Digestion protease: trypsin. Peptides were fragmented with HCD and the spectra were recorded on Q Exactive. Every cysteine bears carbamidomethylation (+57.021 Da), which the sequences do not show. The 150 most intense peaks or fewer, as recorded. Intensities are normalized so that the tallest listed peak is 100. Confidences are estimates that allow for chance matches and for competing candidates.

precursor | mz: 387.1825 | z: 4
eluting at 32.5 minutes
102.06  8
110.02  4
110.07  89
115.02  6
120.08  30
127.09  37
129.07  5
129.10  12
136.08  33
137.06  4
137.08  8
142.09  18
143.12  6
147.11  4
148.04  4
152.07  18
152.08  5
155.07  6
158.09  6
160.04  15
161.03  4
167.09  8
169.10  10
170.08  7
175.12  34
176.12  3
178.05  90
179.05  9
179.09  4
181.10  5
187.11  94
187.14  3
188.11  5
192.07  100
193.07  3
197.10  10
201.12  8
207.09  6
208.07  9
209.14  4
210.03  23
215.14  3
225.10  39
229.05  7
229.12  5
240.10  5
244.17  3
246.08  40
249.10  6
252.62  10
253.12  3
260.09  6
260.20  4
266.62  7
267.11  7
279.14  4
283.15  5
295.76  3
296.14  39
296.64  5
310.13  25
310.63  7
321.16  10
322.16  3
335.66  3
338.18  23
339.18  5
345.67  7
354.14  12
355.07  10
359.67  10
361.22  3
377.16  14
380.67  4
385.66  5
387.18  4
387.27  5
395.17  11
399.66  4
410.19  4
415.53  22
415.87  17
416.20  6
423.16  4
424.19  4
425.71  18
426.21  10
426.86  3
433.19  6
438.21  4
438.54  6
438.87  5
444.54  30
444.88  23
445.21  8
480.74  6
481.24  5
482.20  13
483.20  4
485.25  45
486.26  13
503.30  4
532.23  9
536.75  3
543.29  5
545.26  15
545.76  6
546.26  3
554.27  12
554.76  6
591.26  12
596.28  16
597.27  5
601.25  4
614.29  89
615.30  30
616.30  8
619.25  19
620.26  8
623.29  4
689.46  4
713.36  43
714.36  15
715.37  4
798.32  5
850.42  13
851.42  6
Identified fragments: 175.12: y1 +R; 338.18: y2 +Y; 485.25: y3 +F; 614.29: y4 +E; 713.36: y5 +V; 850.42: y6 +H; 425.71: y6++; 554.27: y8++ +EQ; 415.53: y9+++ +H; 444.54: y10+++ +S; 158.09: y1-NH3; 321.16: y2-NH3; 596.28: y4-H2O; 480.74: y7-H2O++; 545.26: y8-H2O++; 187.11: a2; 197.10: internal SH-CO; 201.12: internal VE-CO; 207.09: internal SH-H2O; 225.10: internal SH; 229.12: internal VE; 249.10: internal HE-H2O; 267.11: internal HE; 354.14: internal SHE; 377.16: internal HEQ-H2O; 395.17: internal HEQ; 482.20: internal SHEQ; 532.23: internal HEQH; 102.06: immonium E; 110.07: immonium H; 120.08: immonium F; 136.08: immonium Y; 137.08: immonium Y isotope; 176.12: y1 isotope; 188.11: a2 isotope; 322.16: y2-NH3 isotope; 339.18: y2 isotope; 415.87: y9+++ isotope; 416.20: y9+++ 2nd isotope; 426.21: y6++ isotope; 444.88: y10+++ isotope; 445.21: y10+++ 2nd isotope; 481.24: y7-H2O++ isotope; 483.20: internal SHEQ isotope; 486.26: y3 isotope; 545.76: y8-H2O++ isotope; 546.26: y8-H2O++ 2nd isotope; 554.76: y8++ isotope; 615.30: y4 isotope; 616.30: y4 2nd isotope; 714.36: y5 isotope; 715.37: y5 2nd isotope; 851.42: y6 isotope
Rank 1: DVSHEQHVEFYR
Confidence in the match: 99%
Next best: nothing close
PTMs: none; Molecular formula: C68H96N20O22; Calculated mass: 1544.7008 Da; Explained intensity: 56%; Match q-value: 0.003; Observed mass: 1544.701 Da